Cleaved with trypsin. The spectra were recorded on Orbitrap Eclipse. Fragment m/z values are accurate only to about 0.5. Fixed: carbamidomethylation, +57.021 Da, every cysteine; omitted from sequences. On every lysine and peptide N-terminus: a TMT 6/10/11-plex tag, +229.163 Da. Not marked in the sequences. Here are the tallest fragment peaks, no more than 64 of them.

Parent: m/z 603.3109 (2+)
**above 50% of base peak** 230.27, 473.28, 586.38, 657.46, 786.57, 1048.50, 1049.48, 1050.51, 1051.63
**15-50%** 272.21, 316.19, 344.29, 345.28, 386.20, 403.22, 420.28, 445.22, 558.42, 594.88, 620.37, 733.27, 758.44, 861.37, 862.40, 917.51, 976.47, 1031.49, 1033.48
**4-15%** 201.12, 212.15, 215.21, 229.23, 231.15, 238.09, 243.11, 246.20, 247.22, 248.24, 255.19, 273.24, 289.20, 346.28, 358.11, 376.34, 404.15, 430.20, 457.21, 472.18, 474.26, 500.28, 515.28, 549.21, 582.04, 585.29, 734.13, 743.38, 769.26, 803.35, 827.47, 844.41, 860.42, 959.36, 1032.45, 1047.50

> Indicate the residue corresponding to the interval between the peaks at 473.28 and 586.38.
It works out to 113.10, which fits leucine or isoleucine (L/I) (residue mass 113.08).

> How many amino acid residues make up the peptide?
It has 8 residues.

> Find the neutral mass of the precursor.
Evaluating 2 × (m/z − 1.00728) gives 1204.607 Da.

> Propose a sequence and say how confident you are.
#1 NEIAEMNR (very high)

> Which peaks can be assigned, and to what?
272.21 is y2-NH3 | 289.20 is y2 | 316.19 is a1 | 344.29 is b1 | 403.22 is y3-NH3 | 404.15 is y3-NH3 iso1 | 420.28 is y3 | 445.22 is a2 | 473.28 is b2 | 474.26 is b2 iso1 | 549.21 is y4 | 558.42 is a3 | 586.38 is b3 | 620.37 is y5 | 657.46 is b4 | 733.27 is y6 | 734.13 is y6 iso1 | 758.44 is a5 | 786.57 is b5 | 844.41 is y7-H2O | 862.40 is y7 | 917.51 is b6 | 1031.49 is b7 | 1032.45 is b7 iso1